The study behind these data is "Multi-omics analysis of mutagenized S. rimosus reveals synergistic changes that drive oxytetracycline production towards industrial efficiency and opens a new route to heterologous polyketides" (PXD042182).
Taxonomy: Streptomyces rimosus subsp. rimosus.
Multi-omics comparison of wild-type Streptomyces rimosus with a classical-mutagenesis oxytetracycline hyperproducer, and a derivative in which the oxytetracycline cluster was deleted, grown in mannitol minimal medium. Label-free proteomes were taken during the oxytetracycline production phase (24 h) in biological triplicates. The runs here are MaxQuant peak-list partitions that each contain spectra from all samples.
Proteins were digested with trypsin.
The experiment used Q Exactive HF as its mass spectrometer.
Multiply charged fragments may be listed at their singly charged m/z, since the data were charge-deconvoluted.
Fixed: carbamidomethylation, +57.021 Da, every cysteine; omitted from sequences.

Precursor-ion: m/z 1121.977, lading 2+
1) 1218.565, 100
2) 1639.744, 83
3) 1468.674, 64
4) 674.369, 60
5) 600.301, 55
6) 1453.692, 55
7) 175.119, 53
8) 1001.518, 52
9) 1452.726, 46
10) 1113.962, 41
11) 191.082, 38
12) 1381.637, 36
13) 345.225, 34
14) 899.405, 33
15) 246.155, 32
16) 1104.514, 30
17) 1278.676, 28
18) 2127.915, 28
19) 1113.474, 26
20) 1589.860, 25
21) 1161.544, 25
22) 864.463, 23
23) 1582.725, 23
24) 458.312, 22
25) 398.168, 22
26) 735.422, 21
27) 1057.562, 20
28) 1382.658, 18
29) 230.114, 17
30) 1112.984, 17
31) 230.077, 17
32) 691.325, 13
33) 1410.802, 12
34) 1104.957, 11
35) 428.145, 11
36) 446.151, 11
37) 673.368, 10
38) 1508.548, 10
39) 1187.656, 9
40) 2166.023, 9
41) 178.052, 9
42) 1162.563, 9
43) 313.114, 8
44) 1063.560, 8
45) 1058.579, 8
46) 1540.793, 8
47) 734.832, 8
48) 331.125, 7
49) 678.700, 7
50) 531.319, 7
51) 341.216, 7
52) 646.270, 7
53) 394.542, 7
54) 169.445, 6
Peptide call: N[Deamidated]NTDSAGNSYGCHENYLVAR
Estimated confidence: 60%
Next best: NN[Deamidated]TDSAGNSYGCHENYLVAR (35%)
The site of the modification is ambiguous.
Fragment ions, assuming the first:
1) 1218.565, 100 (y10)
2) 1639.744, 83 (y14)
3) 1468.674, 64 (y12)
4) 674.369, 60 (n/a)
5) 600.301, 55 (n/a)
6) 1453.692, 55 (n/a)
7) 175.119, 53 (y1)
8) 1001.518, 52 (y8)
9) 1452.726, 46 (n/a)
10) 1113.962, 41 (n/a)
11) 191.082, 38 (n/a)
12) 1381.637, 36 (y11)
13) 345.225, 34 (y3)
14) 899.405, 33 (y16²⁺)
15) 246.155, 32 (y2)
16) 1104.514, 30 (n/a)
17) 1278.676, 28 (n/a)
18) 2127.915, 28 (y19)
19) 1113.474, 26 (prec-NH3²⁺)
20) 1589.860, 25 (n/a)
21) 1161.544, 25 (y9)
22) 864.463, 23 (y7)
23) 1582.725, 23 (y13)
24) 458.312, 22 (y4)
25) 398.168, 22 (n/a)
26) 735.422, 21 (y6)
27) 1057.562, 20 (n/a)
28) 1382.658, 18 (n/a)
29) 230.114, 17 (n/a)
30) 1112.984, 17 (prec-H2O²⁺)
31) 230.077, 17 (b2)
32) 691.325, 13 (y11²⁺)
33) 1410.802, 12 (n/a)
34) 1104.957, 11 (n/a)
35) 428.145, 11 (b4-H2O)
36) 446.151, 11 (b4)
37) 673.368, 10 (n/a)
38) 1508.548, 10 (b14)
39) 1187.656, 9 (n/a)
40) 2166.023, 9 (n/a)
41) 178.052, 9 (n/a)
42) 1162.563, 9 (n/a)
43) 313.114, 8 (b3-H2O)
44) 1063.560, 8 (n/a)
45) 1058.579, 8 (n/a)
46) 1540.793, 8 (n/a)
47) 734.832, 8 (y12²⁺)
48) 331.125, 7 (b3)
49) 678.700, 7 (n/a)
50) 531.319, 7 (n/a)
51) 341.216, 7 (n/a)
52) 646.270, 7 (n/a)
53) 394.542, 7 (n/a)
54) 169.445, 6 (n/a)